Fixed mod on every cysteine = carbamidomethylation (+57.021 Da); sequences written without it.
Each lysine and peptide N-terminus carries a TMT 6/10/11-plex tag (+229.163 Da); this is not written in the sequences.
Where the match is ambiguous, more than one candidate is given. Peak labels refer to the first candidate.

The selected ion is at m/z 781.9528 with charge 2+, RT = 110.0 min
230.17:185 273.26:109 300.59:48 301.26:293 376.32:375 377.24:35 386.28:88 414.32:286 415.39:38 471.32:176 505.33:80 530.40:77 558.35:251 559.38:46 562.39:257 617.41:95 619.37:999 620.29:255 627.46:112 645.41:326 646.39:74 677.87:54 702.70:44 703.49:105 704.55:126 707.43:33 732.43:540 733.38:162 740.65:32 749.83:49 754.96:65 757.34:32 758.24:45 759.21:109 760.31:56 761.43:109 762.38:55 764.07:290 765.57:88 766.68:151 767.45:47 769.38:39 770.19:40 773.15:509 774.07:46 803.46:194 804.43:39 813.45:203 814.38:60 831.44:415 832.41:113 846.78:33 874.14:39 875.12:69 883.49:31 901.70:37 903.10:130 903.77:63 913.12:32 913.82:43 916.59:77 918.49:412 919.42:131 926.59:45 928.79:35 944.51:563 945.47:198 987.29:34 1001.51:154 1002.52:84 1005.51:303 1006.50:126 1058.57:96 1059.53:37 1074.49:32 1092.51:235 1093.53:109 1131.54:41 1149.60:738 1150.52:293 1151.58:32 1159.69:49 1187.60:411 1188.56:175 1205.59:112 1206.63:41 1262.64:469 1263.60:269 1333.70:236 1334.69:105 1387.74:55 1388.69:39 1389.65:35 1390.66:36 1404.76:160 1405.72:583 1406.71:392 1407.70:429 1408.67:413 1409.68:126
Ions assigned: 273.26: a1, 301.26: b1, 376.32: y1, 377.24: y1 13C, 386.28: a2, 414.32: b2, 415.39: b2 13C, 471.32: b3, 505.33: y2, 530.40: a4, 558.35: b4, 559.38: b4 13C, 562.39: y3, 617.41: a5, 619.37: y4, 620.29: y4 13C, 645.41: b5, 646.39: b5 13C, 732.43: y5, 733.38: y5 13C, 773.15: p-H2O 2+, 803.46: a6, 813.45: b6-H2O, 814.38: b6-H2O 13C, 831.44: b6, 832.41: b6 13C, 916.59: a7, 918.49: y6, 919.42: y6 13C, 926.59: b7-H2O, 944.51: b7, 945.47: b7 13C, 1001.51: b8, 1002.52: b8 13C, 1005.51: y7, 1006.50: y7 13C, 1058.57: b9, 1059.53: b9 13C, 1074.49: y8-H2O, 1092.51: y8, 1093.53: y8 13C, 1131.54: y9-H2O, 1149.60: y9, 1150.52: y9 13C, 1159.69: a10, 1187.60: b10, 1188.56: b10 13C, 1262.64: y10, 1263.60: y10 13C
Proposed sequence: ALGSSWLGGEK
Conf.: firm, 99%
Theoretical neutral mass: 1561.8870 Da
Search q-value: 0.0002
Protein match: Carbohydrate sulfotransferase 13 (CHST13, Q8NET6)
Protein's organism: Homo sapiens

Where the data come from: In terms of species, the sample is from Homo sapiens. Recorded for this sample: strain: OCI-AML3; material: cells. Digestion of the proteins employed trypsin. Fragmentation was carried out by CID. Low-resolution MS/MS; allow 0.5 m/z on fragment masses.